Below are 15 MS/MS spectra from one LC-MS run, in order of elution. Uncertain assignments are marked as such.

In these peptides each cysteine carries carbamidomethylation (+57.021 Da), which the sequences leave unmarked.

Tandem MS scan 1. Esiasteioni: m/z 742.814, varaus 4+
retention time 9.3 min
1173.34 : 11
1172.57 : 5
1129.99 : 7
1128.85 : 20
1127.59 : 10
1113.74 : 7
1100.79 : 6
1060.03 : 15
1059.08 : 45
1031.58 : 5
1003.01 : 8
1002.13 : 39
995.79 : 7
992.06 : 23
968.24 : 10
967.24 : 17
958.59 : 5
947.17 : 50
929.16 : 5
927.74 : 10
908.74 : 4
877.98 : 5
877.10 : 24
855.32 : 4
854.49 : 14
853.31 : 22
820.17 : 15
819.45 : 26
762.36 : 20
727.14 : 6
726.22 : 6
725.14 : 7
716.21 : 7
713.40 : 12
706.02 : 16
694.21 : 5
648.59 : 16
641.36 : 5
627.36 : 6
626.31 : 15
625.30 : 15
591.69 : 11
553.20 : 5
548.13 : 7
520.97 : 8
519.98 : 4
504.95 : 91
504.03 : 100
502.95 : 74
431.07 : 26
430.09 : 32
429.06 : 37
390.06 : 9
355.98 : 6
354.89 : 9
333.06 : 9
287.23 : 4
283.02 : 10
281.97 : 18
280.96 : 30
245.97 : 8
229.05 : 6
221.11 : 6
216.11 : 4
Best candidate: NNSGYYHNSYDNNNNSNNPGSNSHRK [0.99]
Fragment matches:
mz,ion
229.05,b2
245.97,c2
287.23,z2
333.06,c3
390.06,c4
553.20,c5
625.30,z5
641.36,y5
713.40,y13^2
716.21,c6
762.36,z14^2
819.45,z15^2
853.31,c7
877.10,z16^2
947.17,c25^3 or z25^3
967.24,c8
1002.13,z18^2
1059.08,z19^2
1127.59,z20^2

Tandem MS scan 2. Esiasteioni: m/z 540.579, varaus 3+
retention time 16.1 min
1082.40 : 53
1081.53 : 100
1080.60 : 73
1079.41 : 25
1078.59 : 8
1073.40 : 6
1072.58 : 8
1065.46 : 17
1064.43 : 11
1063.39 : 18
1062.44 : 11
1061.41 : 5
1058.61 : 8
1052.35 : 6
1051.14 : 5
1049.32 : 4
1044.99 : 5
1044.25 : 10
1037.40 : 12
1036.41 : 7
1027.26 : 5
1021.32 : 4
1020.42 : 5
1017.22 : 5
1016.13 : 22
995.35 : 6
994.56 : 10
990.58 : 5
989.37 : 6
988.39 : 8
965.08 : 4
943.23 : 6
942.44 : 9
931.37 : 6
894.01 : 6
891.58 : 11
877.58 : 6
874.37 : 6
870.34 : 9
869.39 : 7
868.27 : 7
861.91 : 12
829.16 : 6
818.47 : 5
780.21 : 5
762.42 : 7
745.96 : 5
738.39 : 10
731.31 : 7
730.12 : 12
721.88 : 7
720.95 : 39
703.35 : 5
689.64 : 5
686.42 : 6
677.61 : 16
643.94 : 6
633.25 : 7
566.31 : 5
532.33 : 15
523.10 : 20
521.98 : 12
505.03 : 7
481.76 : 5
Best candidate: VMEQKEEESPEER [0.75]
Fragment matches:
mz,ion
730.12,z6
891.58,c7
988.39,z8

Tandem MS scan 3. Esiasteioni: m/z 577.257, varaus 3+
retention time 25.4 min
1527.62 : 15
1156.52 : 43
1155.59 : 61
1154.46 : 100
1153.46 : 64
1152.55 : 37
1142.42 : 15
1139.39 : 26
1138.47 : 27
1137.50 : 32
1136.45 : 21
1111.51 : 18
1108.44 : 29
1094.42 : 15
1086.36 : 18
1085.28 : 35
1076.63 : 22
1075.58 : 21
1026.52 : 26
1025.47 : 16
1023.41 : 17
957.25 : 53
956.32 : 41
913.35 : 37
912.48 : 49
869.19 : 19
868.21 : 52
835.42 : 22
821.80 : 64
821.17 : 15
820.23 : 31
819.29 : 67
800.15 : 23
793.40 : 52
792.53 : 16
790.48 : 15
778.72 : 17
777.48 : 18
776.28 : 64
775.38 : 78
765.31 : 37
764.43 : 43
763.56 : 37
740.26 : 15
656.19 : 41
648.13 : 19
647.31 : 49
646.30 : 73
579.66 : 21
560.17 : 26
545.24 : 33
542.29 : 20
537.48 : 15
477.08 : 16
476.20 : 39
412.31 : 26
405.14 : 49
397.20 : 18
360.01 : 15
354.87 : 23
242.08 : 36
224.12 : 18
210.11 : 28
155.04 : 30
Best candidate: HSYALGEHYNSLHDS [0.99]
Fragment matches:
mz,ion
155.04,c1
242.08,c2
405.14,c3
476.20,c4
542.29,z5
579.66,y10^2
646.30,c6
656.19,z6
775.38,c7
819.29,z7
821.80,c14^2
835.42,y7
912.48,c8
956.32,z8
1075.58,c9
1085.28,z9
1142.42,z10

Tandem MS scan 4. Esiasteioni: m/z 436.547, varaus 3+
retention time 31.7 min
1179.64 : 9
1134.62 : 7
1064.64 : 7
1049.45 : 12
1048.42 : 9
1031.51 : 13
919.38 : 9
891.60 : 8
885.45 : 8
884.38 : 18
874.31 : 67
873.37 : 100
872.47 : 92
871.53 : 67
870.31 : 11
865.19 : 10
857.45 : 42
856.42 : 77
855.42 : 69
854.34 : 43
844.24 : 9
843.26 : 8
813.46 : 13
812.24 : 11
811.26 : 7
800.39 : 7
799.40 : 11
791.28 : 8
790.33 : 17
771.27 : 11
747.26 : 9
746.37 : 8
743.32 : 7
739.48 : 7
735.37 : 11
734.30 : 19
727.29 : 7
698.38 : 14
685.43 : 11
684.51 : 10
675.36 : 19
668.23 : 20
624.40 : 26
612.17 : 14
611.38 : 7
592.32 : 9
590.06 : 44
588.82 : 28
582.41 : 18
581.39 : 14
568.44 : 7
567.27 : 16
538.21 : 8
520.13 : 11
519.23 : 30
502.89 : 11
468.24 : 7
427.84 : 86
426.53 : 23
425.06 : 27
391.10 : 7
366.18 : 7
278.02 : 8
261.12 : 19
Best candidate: DKEEDHIFFK [0.99]
Fragment matches:
mz,ion
261.12,c2
425.06,z3
468.24,y7^2
519.23,c4
538.21,z4
581.39,b9^2
588.82,z9^2
590.06,c9^2
675.36,z5
771.27,c6
790.33,z6
884.38,c7
919.38,z7
1031.51,c8
1048.42,z8

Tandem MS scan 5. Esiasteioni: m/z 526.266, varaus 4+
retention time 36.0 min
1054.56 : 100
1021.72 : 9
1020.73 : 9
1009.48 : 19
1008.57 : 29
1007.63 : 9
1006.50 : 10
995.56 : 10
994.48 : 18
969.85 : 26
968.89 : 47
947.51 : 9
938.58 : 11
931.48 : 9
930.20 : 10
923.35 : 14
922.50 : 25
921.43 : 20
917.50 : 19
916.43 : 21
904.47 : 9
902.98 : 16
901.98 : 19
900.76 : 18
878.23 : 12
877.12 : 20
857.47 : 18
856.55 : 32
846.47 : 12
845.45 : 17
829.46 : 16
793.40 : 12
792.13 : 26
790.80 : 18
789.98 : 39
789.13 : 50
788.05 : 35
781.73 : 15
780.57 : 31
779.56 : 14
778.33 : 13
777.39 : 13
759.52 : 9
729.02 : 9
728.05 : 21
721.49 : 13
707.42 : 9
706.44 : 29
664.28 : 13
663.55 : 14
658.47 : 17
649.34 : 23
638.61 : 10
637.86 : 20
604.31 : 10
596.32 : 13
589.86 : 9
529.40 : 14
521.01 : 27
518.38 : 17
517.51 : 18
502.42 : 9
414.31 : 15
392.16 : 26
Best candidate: no reliable match

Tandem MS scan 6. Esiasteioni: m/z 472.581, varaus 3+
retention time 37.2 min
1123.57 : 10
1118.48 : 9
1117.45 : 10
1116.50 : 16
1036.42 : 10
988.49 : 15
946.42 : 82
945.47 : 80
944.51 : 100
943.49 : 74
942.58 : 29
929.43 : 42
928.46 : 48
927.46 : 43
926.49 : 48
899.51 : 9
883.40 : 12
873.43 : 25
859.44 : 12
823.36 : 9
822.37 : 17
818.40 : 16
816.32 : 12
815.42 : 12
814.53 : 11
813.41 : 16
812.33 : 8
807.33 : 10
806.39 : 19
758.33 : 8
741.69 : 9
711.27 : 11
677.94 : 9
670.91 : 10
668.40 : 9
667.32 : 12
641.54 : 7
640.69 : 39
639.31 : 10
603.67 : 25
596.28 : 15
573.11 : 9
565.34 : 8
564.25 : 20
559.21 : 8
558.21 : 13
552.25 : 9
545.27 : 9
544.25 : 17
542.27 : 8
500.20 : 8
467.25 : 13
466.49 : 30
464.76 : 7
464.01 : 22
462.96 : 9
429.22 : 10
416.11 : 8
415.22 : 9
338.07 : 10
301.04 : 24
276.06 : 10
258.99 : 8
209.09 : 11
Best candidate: EFLHTITEQAAR [0.80]
Fragment matches:
mz,ion
301.04,z3
338.07,y6^2
429.22,z4
544.25,c4
558.21,z5
758.33,c6
859.44,c7
873.43,z8
988.49,c8
1116.50,c9
1123.57,z10

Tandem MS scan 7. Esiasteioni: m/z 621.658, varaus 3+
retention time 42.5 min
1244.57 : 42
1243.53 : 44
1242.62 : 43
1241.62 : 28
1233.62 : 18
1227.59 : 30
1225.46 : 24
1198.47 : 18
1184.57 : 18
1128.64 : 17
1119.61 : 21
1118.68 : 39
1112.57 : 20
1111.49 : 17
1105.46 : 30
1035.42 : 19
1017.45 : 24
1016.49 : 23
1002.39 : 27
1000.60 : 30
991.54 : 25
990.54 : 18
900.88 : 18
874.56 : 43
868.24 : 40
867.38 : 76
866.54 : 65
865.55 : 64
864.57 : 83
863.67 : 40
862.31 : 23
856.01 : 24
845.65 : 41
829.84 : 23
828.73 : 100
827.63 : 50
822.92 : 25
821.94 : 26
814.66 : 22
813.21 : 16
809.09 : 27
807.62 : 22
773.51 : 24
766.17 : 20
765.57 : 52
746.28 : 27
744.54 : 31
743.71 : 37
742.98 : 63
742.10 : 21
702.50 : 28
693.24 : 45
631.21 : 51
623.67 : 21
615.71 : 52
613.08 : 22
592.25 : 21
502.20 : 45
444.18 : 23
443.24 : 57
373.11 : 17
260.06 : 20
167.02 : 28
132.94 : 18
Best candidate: ETSGVTTALLKDEEIEK [0.99]
Fragment matches:
mz,ion
260.06,z2
373.11,z3
502.20,z4 or y8^2
592.25,c6
615.71,p-H2O^3
631.21,z5
693.24,c7
746.28,z6
765.57,z14^2
773.51,y14^2
809.09,z15^2
867.38,c16^2 or y16^2
874.56,z7
990.54,c10
1118.68,c11
1233.62,c12

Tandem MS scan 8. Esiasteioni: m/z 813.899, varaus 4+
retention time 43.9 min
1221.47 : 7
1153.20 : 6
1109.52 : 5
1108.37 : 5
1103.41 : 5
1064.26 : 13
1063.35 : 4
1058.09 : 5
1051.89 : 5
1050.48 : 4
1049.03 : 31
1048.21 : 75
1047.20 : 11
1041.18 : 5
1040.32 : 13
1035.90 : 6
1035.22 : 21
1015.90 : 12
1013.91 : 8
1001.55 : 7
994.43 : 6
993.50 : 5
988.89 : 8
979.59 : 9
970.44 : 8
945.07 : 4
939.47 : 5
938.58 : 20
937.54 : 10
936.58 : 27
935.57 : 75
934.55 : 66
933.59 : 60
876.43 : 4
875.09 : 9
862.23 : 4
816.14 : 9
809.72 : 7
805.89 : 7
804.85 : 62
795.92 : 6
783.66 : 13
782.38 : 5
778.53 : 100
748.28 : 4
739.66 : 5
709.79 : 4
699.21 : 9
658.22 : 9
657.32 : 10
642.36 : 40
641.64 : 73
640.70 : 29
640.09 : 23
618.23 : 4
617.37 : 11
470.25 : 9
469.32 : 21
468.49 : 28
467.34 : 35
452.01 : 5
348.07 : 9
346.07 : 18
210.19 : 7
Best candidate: SHIDVVNEQTQLPVSFQEHVSSGTTNSSPK [0.70]
Fragment matches:
mz,ion
862.23,z9
970.44,c17^2
1035.22,c18^2
1047.20,y11-NH3
1048.21,z11
1064.26,y11

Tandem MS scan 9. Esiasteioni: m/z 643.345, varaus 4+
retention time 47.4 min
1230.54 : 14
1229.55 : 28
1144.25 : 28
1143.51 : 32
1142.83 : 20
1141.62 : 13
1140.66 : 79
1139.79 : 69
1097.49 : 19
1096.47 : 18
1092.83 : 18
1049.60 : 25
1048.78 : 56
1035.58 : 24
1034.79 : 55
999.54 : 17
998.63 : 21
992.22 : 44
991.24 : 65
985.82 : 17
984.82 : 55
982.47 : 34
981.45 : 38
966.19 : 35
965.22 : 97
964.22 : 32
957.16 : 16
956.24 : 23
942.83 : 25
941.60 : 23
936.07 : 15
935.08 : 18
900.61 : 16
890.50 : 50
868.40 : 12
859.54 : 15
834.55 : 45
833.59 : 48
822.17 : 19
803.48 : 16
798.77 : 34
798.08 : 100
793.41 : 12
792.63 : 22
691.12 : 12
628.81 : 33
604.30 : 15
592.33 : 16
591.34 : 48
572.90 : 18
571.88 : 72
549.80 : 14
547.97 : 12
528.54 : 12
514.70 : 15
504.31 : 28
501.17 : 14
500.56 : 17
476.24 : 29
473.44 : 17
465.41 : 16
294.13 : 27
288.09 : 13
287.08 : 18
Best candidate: YLLPSNISVPTINNVHTSESTRK [0.99]
Fragment matches:
mz,ion
287.08,z2
294.13,c2
504.31,c4
591.34,c5
604.30,z5
628.81,z11^2
792.63,y14^2 or z7
890.50,c16^2
984.82,c18^2
991.24,z18^2
1034.79,z19^2
1092.83,c20^2
1139.79,z21^2
1143.51,c21^2

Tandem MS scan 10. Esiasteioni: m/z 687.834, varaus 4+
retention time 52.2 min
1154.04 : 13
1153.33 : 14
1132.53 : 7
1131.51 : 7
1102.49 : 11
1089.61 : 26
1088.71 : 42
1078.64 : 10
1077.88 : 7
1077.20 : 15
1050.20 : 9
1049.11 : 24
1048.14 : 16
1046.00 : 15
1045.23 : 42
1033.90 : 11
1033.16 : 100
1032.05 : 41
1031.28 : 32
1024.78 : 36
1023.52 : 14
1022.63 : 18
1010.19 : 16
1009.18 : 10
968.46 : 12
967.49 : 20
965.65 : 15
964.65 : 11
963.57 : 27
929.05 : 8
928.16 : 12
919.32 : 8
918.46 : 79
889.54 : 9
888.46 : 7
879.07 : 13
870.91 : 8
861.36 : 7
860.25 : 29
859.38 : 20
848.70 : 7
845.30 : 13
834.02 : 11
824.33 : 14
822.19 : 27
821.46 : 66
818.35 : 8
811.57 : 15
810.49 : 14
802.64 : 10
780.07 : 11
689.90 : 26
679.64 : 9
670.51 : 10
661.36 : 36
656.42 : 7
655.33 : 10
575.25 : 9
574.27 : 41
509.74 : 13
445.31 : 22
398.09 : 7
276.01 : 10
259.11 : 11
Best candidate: GVDRESYANHLAEVAMATYGLSHTR [0.99]
Fragment matches:
mz,ion
259.11,y2-NH3
276.01,y2
445.31,c4
574.27,c5
661.36,c6
670.51,y6
780.07,c14^2
802.64,z15^2
810.49,y15^2
824.33,c7
870.91,z16^2
879.07,y16^2
918.46,z8
928.16,z17^2
963.57,z18^2
1045.23,z19^2
1077.20,c20^2
1088.71,z20^2
1153.33,z21^2

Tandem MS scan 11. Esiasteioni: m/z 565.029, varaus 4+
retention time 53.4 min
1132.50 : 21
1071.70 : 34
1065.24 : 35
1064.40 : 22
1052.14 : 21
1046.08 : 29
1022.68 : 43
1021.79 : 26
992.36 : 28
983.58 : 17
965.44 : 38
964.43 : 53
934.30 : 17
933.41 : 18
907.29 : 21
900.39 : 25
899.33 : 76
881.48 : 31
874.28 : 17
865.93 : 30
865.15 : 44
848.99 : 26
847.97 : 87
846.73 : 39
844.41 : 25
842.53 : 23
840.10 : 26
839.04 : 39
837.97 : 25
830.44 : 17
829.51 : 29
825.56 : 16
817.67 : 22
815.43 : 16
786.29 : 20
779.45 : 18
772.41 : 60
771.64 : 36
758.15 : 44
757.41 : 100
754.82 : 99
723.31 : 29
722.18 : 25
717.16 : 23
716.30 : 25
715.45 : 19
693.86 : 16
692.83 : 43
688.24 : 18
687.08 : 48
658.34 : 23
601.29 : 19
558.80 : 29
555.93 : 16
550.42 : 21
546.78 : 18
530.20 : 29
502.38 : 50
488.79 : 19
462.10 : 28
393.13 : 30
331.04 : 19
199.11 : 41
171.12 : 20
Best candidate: VVDMEPGEFIHTLGDAHVYK [0.99]
Fragment matches:
mz,ion
171.12,a2
199.11,b2
331.04,c3
393.13,z3
462.10,c4
530.20,z4
601.29,z5
687.08,c12^2 or y18^3
692.83,z12^2
716.30,z6
757.41,z13^2
771.64,c14^2
829.51,c15^2
842.53,y15^2
865.15,c16^2
874.28,c8
899.33,z16^2
933.41,c17^2
964.43,z17^2
1064.40,c19^2
1071.70,z19^2

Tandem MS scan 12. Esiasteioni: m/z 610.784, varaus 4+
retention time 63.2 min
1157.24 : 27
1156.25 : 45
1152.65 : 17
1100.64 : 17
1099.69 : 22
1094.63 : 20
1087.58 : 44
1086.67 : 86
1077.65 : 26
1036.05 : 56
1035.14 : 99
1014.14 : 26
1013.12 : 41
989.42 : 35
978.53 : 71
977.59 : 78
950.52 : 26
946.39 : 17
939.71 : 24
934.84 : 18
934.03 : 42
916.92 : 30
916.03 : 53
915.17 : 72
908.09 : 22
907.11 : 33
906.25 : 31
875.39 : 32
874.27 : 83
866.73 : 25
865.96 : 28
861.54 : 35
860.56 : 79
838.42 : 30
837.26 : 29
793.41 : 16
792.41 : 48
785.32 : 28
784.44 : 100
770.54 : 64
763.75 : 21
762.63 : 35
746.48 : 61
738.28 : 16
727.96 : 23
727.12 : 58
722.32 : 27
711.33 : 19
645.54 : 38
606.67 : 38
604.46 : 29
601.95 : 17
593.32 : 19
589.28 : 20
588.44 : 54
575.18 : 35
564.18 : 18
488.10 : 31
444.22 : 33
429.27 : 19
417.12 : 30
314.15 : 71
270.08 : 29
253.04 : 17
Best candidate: DHFFFYDYNKPLDFSDEIK [0.99]
Fragment matches:
mz,ion
253.04,b2
270.08,c2
417.12,c3
488.10,z4
564.18,c4
575.18,z5
588.44,z10^2
645.54,z11^2
711.33,c5
722.32,z6
727.12,z12^2
738.28,y6
746.48,c11^2
784.44,z13^2
792.41,y13^2
837.26,z7
860.56,c13^2
865.96,z14^2
874.27,c6
934.03,c14^2
939.71,z15^2
950.52,z8
977.59,c15^2
989.42,c7
1013.12,z16^2
1035.14,c16^2
1086.67,z17^2
1094.63,y17^2
1099.69,c17^2
1156.25,c18^2

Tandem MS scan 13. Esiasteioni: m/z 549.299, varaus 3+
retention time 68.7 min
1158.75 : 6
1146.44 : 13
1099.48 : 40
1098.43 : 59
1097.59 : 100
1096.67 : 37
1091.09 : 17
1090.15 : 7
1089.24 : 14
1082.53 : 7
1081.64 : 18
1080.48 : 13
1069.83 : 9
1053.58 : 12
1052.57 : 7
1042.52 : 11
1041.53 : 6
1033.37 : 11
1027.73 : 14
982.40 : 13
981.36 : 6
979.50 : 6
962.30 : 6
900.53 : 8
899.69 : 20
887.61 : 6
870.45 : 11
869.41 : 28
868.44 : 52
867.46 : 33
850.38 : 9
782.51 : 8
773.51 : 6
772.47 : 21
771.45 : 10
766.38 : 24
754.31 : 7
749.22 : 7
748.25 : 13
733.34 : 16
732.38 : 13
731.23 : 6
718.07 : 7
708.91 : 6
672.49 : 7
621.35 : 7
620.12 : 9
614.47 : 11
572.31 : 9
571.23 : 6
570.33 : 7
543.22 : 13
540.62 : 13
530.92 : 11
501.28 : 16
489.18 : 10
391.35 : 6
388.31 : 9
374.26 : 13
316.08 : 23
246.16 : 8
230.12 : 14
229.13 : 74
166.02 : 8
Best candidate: VASILLALTQMDQDK [0.98]
Fragment matches:
mz,ion
246.16,z2
374.26,z3
388.31,c4
489.18,z4
501.28,c5
614.47,c6
620.12,z5
748.25,z6
766.38,z14^2
899.69,c9
962.30,z8
1027.73,c10
1033.37,z9
1146.44,z10
1158.75,c11

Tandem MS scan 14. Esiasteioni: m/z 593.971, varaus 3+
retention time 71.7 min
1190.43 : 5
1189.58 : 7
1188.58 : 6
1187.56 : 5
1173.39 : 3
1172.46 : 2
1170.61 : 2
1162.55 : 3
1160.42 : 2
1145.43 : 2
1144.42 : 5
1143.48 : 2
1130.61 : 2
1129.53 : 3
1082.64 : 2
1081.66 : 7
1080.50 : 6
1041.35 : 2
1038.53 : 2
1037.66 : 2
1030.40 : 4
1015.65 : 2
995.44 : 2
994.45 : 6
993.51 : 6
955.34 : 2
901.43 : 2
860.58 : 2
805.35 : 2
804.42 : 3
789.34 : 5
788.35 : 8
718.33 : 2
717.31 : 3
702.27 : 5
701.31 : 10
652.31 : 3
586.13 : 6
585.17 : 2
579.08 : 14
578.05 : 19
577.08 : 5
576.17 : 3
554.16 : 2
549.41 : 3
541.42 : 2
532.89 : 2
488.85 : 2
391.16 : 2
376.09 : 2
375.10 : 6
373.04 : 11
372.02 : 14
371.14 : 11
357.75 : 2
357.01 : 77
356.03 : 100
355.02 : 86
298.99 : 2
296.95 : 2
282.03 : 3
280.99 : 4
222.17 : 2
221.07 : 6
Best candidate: none found

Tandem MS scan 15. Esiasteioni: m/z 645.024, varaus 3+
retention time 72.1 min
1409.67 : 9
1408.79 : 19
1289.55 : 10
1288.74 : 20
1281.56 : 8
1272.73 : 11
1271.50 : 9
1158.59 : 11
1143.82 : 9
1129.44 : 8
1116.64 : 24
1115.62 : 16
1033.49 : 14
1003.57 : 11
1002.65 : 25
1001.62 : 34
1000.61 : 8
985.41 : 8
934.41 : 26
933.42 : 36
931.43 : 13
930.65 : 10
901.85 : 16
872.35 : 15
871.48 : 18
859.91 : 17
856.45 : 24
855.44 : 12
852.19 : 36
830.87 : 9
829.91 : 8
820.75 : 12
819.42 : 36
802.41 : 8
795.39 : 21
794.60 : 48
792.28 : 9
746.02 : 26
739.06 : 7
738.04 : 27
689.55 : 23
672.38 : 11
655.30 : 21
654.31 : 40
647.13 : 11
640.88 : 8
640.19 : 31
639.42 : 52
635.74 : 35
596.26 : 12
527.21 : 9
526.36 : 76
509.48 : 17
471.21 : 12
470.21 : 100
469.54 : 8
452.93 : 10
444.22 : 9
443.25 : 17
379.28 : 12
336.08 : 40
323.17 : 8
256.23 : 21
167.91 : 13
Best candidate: not identified

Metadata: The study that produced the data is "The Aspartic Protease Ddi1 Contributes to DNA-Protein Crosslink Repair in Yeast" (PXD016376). Species of origin: Saccharomyces cerevisiae. Chromatin pellets in 8 M urea, reduced/alkylated, Benzonase plus LysC then trypsin digestion, C18 desalting; 50 cm C18 nano-LC (nLC1000) on Orbitrap Fusion, HCD/EThcD fragmentation, ion-trap MS/MS, SILAC quantification. Sample conditions: material: chromatin fraction. The protease here was trypsin. Acquisition: EThcD on Orbitrap Fusion. The fragment scans are low resolution (about ±0.5 m/z).